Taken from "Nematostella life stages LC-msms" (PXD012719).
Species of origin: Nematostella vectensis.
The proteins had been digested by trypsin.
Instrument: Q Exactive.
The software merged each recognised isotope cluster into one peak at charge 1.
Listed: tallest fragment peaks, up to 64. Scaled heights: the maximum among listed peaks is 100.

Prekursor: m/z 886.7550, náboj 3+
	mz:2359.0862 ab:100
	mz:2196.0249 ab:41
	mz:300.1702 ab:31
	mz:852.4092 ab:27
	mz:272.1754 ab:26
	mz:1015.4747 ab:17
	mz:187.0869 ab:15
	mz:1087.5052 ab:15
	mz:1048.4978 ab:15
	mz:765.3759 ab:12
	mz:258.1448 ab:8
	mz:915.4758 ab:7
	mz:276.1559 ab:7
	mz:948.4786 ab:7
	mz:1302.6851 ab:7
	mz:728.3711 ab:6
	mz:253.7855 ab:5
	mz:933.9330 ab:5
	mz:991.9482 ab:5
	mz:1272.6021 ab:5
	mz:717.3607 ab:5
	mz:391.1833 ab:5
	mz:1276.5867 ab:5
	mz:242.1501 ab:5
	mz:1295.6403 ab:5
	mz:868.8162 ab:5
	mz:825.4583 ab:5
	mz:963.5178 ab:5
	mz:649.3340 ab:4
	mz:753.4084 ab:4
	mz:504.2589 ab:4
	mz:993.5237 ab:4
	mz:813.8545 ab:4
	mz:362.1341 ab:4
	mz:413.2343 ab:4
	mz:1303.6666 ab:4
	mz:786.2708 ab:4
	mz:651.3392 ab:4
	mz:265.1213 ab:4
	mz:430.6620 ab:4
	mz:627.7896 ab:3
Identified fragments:
y3-H2O^2: 187.0869
y2-H2O: 258.1448
a2: 272.1754
y2: 276.1559
b2: 300.1702
y3: 391.1833
y4: 504.2589
y11-H2O^2: 627.7896
y5: 651.3392
y7: 765.3759
y8: 852.4092
y16^2: 933.9330
b7: 948.4786
y9: 1015.4747
y11: 1272.6021
y19: 2196.0249
y20: 2359.0862
Sequence: LWYTLDRPPEDWAYSGGFIDEK
Posterior probability: 0.99
Close rivals: none in contention
Molecular formula: C125H172N28O37; Theoretical neutral mass: 2657.2438 Da; Precursor error: -0.2 ppm; Matched intensity: 70%; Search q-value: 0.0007; Protein's organism: Nematostella vectensis; Order not shown by the fragments: L1-W2, T4-D6, P8-D11, W12-A13, E21-K22